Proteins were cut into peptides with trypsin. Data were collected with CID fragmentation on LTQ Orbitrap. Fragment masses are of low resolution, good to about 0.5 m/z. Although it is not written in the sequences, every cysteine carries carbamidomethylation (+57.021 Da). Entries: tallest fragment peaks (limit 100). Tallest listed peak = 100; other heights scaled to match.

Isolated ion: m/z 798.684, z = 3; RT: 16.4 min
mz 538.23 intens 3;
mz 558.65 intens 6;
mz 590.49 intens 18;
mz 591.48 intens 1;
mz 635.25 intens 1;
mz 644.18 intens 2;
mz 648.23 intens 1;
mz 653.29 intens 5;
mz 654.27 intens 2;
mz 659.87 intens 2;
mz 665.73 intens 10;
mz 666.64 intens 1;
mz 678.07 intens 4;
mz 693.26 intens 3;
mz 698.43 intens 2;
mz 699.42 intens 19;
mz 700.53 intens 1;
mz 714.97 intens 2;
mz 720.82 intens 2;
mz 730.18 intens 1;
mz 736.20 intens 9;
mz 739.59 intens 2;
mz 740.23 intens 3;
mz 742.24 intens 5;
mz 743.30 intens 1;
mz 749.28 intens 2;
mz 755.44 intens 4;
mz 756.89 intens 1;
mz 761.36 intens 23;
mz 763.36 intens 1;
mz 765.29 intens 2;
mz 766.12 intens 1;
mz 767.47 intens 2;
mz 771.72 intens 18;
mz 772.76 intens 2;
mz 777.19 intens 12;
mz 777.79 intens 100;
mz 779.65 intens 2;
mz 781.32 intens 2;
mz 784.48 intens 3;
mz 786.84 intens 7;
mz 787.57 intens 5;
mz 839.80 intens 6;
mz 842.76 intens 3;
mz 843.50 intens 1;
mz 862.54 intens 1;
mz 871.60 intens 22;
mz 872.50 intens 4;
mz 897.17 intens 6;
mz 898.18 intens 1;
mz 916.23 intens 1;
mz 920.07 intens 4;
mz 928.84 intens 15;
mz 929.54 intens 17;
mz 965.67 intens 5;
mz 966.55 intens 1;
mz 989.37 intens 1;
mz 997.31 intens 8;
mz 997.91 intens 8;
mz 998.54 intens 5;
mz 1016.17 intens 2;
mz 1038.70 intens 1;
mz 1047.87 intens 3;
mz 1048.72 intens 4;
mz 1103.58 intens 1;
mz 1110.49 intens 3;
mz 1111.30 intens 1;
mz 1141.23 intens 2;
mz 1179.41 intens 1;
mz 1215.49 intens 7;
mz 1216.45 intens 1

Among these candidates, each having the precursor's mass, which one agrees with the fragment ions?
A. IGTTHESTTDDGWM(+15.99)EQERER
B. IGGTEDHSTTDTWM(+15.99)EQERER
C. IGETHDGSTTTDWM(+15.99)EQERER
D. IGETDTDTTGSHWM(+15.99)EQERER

The answer is IGETHDGSTTTDWM(+15.99)EQERER, option C.

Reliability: high, 98%
Peak labels:
538.23 b5
590.49 y8^2+
653.29 b6
654.27 b6 iso1
665.73 y16^3+
699.42 y5-18 or y17^3+
736.20 y18-18^3+
761.36 y19^3+
871.60 y14^2+
928.84 y15^2+
997.91 y16^2+
1047.87 y17^2+
1110.49 b19^2+
1215.49 b12
1216.45 b12 iso1